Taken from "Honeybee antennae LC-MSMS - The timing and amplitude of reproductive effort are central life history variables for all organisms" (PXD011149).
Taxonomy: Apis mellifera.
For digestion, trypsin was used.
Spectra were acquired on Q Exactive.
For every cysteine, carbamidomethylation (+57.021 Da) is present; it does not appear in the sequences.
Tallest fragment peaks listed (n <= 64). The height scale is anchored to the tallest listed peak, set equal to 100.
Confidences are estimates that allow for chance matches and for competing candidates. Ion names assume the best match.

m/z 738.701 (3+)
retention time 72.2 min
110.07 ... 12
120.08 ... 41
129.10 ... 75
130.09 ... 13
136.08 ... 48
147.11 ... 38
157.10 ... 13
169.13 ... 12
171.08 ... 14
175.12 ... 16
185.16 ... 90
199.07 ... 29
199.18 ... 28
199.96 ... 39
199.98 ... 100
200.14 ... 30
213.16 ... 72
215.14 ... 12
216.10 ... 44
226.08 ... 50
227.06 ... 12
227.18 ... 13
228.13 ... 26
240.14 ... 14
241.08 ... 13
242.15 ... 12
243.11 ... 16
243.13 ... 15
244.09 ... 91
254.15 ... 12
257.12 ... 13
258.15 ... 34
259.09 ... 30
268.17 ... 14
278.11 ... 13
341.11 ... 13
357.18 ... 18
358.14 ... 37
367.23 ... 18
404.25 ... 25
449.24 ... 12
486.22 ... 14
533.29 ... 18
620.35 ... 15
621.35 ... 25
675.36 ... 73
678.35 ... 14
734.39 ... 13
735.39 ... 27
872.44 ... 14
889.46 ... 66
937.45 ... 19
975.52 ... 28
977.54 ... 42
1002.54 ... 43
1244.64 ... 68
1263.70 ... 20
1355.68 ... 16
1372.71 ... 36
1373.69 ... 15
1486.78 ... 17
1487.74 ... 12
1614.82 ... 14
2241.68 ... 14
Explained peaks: [(244.09, "b2"), (129.10, "y1-H2O"), (1244.64, "y10"), (889.46, "y7"), (226.08, "b2-H2O"), (216.10, "a2"), (1002.54, "y8"), (147.11, "y1"), (358.14, "b3"), (1372.71, "y11"), (258.15, "y2-H2O"), (404.25, "y3"), (533.29, "y4"), (357.18, "int(ENI)"), (1355.68, "y11-NH3"), (486.22, "int(ENIE)"), (872.44, "y14²⁺"), (678.35, "y11-NH3²⁺"), (1614.82, "y13"), (341.11, "b3-NH3"), (734.39, "y12-H2O²⁺"), (130.09, "y1-NH3"), (227.06, "b2-NH3")]
Possible identities:
1) NENIEEIQNQINELEKEK	99%
Modified residues: none
Calculated mass: 2213.0812 Da
Backbone bonds with an ion: 11 of 17
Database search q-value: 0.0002
Stretches of unproven order: N1-E2, E6-I7, N9-Q10, N12-L14, K16-E17